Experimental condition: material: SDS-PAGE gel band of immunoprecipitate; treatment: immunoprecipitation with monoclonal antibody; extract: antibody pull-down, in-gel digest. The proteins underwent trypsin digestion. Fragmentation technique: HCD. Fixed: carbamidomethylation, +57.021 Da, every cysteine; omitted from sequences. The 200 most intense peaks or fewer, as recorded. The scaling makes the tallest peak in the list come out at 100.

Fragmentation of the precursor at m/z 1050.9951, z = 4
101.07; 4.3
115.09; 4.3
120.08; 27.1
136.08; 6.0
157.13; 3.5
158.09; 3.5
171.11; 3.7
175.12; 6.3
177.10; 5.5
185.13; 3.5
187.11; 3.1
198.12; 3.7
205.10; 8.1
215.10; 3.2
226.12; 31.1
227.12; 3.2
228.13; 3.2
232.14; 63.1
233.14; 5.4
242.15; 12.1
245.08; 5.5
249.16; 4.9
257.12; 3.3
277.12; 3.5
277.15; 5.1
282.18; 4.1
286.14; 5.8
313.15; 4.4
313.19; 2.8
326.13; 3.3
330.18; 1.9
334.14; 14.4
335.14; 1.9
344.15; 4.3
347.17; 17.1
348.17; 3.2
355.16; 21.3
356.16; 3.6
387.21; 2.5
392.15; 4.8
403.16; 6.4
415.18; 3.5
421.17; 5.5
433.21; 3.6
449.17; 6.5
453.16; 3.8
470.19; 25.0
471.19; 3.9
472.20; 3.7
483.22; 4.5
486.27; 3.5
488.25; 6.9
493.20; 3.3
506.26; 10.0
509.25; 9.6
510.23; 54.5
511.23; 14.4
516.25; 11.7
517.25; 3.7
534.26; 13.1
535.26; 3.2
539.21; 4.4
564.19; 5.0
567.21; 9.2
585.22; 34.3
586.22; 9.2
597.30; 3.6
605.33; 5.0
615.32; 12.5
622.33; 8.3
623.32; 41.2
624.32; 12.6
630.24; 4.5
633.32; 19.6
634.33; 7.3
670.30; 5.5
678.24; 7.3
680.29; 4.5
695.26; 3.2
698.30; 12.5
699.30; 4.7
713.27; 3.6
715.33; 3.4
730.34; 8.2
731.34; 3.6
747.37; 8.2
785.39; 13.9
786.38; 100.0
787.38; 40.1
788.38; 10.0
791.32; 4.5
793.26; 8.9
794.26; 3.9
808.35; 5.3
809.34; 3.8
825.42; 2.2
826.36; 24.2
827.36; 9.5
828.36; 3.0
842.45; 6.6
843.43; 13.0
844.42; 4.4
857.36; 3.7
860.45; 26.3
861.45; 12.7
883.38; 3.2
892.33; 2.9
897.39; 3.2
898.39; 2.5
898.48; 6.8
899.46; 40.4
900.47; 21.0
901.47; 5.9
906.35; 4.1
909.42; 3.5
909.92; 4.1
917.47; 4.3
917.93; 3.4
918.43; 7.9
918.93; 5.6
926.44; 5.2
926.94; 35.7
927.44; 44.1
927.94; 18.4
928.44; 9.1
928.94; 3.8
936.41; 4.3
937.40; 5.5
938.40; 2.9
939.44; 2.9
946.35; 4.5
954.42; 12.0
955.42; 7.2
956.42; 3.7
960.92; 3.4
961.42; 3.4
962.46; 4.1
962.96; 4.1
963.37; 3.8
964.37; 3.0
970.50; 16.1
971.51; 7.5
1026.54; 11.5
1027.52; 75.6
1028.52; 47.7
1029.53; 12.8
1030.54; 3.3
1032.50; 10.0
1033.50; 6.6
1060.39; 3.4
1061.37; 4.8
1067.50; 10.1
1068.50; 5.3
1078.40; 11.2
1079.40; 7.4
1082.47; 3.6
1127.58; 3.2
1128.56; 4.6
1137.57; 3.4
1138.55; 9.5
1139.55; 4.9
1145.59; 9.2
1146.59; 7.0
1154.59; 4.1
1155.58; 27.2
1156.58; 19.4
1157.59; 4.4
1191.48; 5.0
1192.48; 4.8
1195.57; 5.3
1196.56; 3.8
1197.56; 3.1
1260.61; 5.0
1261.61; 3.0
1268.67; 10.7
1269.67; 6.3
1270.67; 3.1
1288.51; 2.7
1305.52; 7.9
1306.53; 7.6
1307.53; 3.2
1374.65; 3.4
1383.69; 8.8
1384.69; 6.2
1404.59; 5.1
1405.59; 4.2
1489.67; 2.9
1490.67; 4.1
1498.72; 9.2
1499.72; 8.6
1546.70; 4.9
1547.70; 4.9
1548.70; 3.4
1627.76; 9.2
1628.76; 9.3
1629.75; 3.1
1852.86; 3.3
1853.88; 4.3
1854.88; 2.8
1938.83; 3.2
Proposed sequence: FGESIVNLGDIDNDGFEDVAIGAPQEDDLQGAIYIYN[+0.9840]GR
Match confidence: 0.99
Not ruled out: none in contention
Modifications: deamidation on N37
Calculated mass: 4199.9447 Da
Error: +1.6 ppm
Matched intensity: 77%
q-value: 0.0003
Protein match: Integrin alpha-4 (ITGA4, P13612)
Species: Homo sapiens
Precursor neutral mass: 4199.951 Da
Order taken from the database: F1-G2, F16-G22, P24-Q25
Annotated peaks: 101.07 [immonium Q], 120.08 [immonium F], 136.08 [immonium Y], 157.13 [AI-CO internal], 158.09 [y1-NH3], 171.11 [LG internal], 175.12 [y1], 177.10 [a2], 185.13 [AI internal], 187.11 [DV-CO internal], 198.12 [PQ-CO internal], 205.10 [b2], 215.10 [DV internal], 226.12 [PQ internal], 227.12 [PQ internal M+1], 228.13 [NL internal], 232.14 [y2], 233.14 [y2 M+1], 242.15 [LQ internal], 245.08 [ED internal], 249.16 [IY-CO internal], 257.12 [QGA internal], 277.12 [FE internal], 277.15 [IY internal], 286.14 [LGD internal], 313.19 [AIGA internal], 334.14 [b3], 335.14 [b3 M+1], 344.15 [DID internal], 347.17 [y3], 348.17 [y3 M+1], 355.16 [PQE internal], 356.16 [PQE internal M+1], 392.15 [FED internal], 403.16 [b4-H2O], 415.18 [EDVA internal], 421.17 [b4], 449.17 [DGFE internal], 470.19 [PQED internal], 471.19 [PQED internal M+1], 493.20 [y4-NH3], 506.26 [a5], 510.23 [y4], 511.23 [y4 M+1], 516.25 [b5-H2O], 517.25 [b5-H2O M+1], 534.26 [b5], 535.26 [b5 M+1], 585.22 [PQEDD internal], 586.22 [PQEDD internal M+1], 605.33 [a6], 615.32 [b6-H2O], 623.32 [y5], 624.32 [y5 M+1], 633.32 [b6], 634.33 [b6 M+1], 698.30 [PQEDDL internal], 699.30 [PQEDDL internal M+1], 730.34 [b7-NH3], 731.34 [b7-NH3 M+1], 747.37 [b7], 786.38 [y6], 787.38 [y6 M+1], 788.38 [y6 M+2], 842.45 [b8-H2O], 843.43 [b8-NH3], 860.45 [b8], 861.45 [b8 M+1], 899.46 [y7], 900.47 [y7 M+1], 901.47 [y7 M+2], 917.47 [b9], 917.93 [y16-H2O^2+], 918.43 [y16-NH3^2+], 918.93 [y16-NH3^2+ M+1], 926.94 [y16^2+], 927.44 [y16^2+ M+1], 927.94 [y16^2+ M+2], 928.44 [y16^2+ M+3], 962.46 [y17^2+], 962.96 [y17^2+ M+1], 970.50 [y8], 971.51 [y8 M+1], 1027.52 [y9], 1028.52 [y9 M+1], 1029.53 [y9 M+2], 1030.54 [y9 M+3], 1032.50 [b10], 1033.50 [b10 M+1], 1127.58 [b11-H2O], 1128.56 [b11-NH3], 1138.55 [y10-NH3], 1139.55 [y10-NH3 M+1], 1145.59 [b11], 1146.59 [b11 M+1], 1155.58 [y10], 1156.58 [y10 M+1], 1157.59 [y10 M+2], 1260.61 [b12], 1261.61 [b12 M+1], 1268.67 [y11], 1269.67 [y11 M+1], 1270.67 [y11 M+2], 1374.65 [b13], 1383.69 [y12], 1384.69 [y12 M+1], 1489.67 [b14], 1490.67 [b14 M+1], 1498.72 [y13], 1499.72 [y13 M+1], 1546.70 [b15], 1547.70 [b15 M+1], 1548.70 [b15 M+2], 1627.76 [y14], 1628.76 [y14 M+1], 1629.75 [y14 M+2], 1852.86 [y16], 1853.88 [y16 M+1], 1854.88 [y16 M+2]